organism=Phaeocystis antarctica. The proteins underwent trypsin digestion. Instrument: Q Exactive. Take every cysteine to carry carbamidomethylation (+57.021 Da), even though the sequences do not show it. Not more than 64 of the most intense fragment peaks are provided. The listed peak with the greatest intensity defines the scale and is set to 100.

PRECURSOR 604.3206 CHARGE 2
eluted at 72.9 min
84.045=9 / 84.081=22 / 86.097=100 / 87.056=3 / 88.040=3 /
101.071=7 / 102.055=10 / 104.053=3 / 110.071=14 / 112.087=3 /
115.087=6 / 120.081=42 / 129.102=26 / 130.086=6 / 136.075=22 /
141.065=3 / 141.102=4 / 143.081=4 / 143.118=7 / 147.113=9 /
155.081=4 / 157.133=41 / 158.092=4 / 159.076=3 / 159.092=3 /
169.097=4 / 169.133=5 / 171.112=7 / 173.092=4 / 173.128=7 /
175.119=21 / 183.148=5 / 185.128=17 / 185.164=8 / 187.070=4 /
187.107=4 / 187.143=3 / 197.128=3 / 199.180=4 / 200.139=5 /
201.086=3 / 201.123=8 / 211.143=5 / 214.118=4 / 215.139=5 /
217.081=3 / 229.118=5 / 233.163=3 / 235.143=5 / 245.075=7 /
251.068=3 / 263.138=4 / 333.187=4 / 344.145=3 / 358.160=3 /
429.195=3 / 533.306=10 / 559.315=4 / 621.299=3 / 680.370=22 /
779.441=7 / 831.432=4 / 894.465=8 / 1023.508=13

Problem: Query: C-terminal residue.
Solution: Arginine, i.e. R.

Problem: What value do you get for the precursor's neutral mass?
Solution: The value is 1206.627 Da, the product of (m/z − 1.00728) and 2.

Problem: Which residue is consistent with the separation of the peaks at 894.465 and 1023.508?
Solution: Subtraction gives 129.043, which matches the residue mass of glutamate (E) (129.043).

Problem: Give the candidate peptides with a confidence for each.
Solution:
  AIEDVFSITGR 99%

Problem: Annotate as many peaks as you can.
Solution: 84.045 imm(E-H2O), 86.097 imm(L/I), 88.040 imm(D), 102.055 imm(E), 112.087 imm(R-NH3), 120.081 imm(F), 141.065 int. TG-H2O, 157.133 a2, 158.092 y1-NH3, 159.076 int. TG, 173.128 int. SI-CO, 175.119 y1, 185.128 b2, 187.143 int. IT-CO, 197.128 int. IT-H2O, 201.123 int. SI, 215.139 int. IT, 217.081 int. ED-CO, 245.075 int. ED, 333.187 y3, 344.145 int. EDV, 358.160 int. IED, 429.195 b4, 533.306 y5, 680.370 y6, 779.441 y7, 894.465 y8, 1023.508 y9

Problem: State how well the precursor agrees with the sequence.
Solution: Compared with the calculated m/z (604.3195), the error amounts to +1.8 ppm.

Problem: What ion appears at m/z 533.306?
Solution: What appears at m/z 533.306 is y5, namely the last 5 residues (SITGR), charge 1+.

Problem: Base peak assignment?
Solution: It is imm(L/I) at m/z 86.097: the immonium ion of leucine or isoleucine.

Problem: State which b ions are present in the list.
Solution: b2 and b4.